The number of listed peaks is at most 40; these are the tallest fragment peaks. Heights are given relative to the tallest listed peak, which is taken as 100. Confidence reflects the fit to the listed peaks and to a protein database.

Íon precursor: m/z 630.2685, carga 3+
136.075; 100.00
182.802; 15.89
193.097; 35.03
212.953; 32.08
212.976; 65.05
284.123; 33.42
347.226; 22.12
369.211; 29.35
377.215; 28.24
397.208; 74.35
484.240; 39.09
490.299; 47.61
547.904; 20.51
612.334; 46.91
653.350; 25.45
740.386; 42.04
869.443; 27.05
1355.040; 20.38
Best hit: GYNDDYYEESYLTTR, 90%
Theoretical neutral mass: 1887.7799 Da; Error: +2.0 ppm; Share of listed intensity explained: 43%; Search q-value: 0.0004; From protein: EMD protein (EMD, Q3SX08); Location: 90-104; Protein's organism: Bos taurus
Peak labels: 136.075 [Y immonium]; 490.299 [y4]; 740.386 [y6]; 193.097 [a2]; 377.215 [y3]; 869.443 [y7]; 653.350 [y5]

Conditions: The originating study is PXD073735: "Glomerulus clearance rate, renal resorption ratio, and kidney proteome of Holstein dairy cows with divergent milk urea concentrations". Organism of origin: Bos taurus. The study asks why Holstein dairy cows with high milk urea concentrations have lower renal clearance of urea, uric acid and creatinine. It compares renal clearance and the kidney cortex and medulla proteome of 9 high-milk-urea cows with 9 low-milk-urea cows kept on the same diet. The sample: strain: German Holstein; material: kidney cortex and medulla; medium: total mixed ration, 15% crude protein. Protease for the digest: trypsin. Instrument for these spectra: Q Exactive HF.